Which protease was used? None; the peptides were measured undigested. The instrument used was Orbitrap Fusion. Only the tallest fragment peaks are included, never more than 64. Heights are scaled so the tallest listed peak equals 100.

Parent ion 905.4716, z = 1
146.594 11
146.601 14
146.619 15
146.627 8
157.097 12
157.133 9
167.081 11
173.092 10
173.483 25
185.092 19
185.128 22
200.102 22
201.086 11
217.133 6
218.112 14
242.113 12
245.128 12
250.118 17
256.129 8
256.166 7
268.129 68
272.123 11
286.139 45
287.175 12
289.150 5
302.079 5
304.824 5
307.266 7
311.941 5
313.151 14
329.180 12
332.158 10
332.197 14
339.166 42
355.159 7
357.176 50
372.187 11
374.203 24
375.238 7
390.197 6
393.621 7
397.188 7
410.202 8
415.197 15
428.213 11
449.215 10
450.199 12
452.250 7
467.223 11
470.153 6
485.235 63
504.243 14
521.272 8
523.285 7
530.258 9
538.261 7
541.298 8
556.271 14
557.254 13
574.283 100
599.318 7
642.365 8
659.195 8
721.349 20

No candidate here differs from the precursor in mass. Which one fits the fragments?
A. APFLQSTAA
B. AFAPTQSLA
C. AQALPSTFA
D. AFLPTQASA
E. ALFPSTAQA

E. Match counts for b and y ions: 0 for A, 0 for B, 1 for C, 2 for D and 7 for E.

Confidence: very high
Peak annotations:
- y6, 574.283
- internal PST-H2O, 268.129
- internal PSTAQ, 485.235
- internal PSTA, 357.176
- internal PST, 286.139
- y2-H2O, 200.102
- b2, 185.128
- y7, 721.349
- b3, 332.197
- y2, 218.112
- y6-H2O, 556.271
- y6-NH3, 557.254
- y4-H2O, 372.187
- internal FPS, 332.158
- a2, 157.133
- b6-H2O, 599.318
- y4, 390.197
- y3, 289.150